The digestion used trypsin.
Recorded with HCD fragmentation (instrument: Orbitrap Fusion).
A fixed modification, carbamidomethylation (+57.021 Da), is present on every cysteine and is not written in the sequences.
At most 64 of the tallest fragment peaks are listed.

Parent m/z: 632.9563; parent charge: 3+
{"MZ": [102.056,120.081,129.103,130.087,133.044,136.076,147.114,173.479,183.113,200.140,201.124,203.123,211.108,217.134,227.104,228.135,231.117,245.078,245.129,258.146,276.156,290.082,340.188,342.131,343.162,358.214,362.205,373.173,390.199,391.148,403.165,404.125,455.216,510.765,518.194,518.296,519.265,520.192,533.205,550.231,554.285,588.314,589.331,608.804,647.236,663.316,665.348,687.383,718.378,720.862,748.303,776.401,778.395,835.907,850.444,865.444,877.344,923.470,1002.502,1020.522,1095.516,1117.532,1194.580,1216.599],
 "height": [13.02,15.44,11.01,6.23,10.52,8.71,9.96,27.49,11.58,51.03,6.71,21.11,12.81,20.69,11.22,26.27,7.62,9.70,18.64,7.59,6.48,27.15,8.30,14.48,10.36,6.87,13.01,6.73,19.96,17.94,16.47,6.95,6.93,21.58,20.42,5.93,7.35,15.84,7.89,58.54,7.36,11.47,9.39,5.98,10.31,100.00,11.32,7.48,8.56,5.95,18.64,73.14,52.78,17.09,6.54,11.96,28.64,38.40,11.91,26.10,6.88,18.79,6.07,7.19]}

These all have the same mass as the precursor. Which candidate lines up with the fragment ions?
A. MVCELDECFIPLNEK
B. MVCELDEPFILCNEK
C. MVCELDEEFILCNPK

Answer: B
For the b and y ions, the match counts are 10 for A, 14 for B and 9 for C.

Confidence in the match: 99%
Labelled peaks:
  147.114 y1
  276.156 y2
  390.199 y3
  550.231 y4
  663.316 y5
  776.401 y6
  923.470 y7
  1020.522 y8
  510.765 y8(2+)
  231.117 b2
  391.148 b3
  520.192 b4
  748.303 b6
  877.344 b7
  129.103 y1-18
  130.087 y1-17
  258.146 y2-18
  373.173 y3-17
  533.205 y4-17
  203.123 a2
  217.134 int. PF-28
  227.104 int. EP
  245.078 int. DE
  245.129 int. PF
  290.082 int. CE
  342.131 int. DEP
  358.214 int. PFI
  403.165 int. CEL
  404.125 int. CNE
  455.216 int. LDEP
  518.194 int. CELD
  102.056 imm. E
  120.081 imm. F
  133.044 imm. C(cam)
Likely interfering peptide: NLDPELVDHFEAGVSQK/3 at m/z 633.31, with b2 228.135, b3 343.162, y3 362.205, y5 518.296, y6 589.331, y7 718.378, y8 865.444, y9 1002.502, y10 1117.532, y11 1216.599